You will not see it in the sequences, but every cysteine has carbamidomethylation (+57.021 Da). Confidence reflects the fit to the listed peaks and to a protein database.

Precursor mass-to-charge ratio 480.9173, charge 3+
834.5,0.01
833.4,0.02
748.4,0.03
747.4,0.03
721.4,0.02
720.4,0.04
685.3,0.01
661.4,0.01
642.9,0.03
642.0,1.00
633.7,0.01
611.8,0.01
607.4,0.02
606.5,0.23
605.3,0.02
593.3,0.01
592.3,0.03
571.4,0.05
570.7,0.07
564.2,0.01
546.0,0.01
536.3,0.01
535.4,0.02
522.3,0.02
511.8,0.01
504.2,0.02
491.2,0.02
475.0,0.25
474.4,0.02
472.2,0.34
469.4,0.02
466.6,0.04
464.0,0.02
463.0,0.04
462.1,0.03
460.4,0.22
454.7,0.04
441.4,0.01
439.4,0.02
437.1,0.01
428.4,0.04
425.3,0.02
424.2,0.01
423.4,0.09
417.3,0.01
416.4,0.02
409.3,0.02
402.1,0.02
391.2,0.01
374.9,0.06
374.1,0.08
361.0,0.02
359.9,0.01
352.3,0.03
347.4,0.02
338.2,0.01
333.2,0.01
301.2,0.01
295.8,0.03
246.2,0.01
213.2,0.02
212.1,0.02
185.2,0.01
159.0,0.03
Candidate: GTAAAHVIQQMWK
Confidence in the match: secure
PTMs: none; Molecular formula: C64H101N19O17S; Precursor neutral mass: 1439.730 Da; Order not shown by the fragments: G1-T2, A5-V7, Q10-K13
Peak identities: 642.0 -> y11++ | 475.0 -> p-H2O+++ | 606.5 -> y10++ | 570.7 -> y9++ | 720.4 -> y5+ | 592.3 -> y4+ | 833.4 -> y6+ | 491.2 -> b6-H2O+ | 834.5 -> y6+ iso1 | 593.3 -> y4+ iso1

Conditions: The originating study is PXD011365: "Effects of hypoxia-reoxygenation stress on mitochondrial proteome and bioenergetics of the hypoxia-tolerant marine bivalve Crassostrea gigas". Source species: Magallana gigas. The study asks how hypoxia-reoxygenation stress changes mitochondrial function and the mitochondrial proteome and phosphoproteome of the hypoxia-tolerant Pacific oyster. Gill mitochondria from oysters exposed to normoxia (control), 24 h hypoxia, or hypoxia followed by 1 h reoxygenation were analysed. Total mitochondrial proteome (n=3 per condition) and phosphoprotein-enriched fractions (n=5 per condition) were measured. Conditions of this sample: material: gill mitochondria; extract: phosphoprotein-enriched mitochondrial proteins. The protease used was trypsin. Fragment tolerance: 0.5 m/z.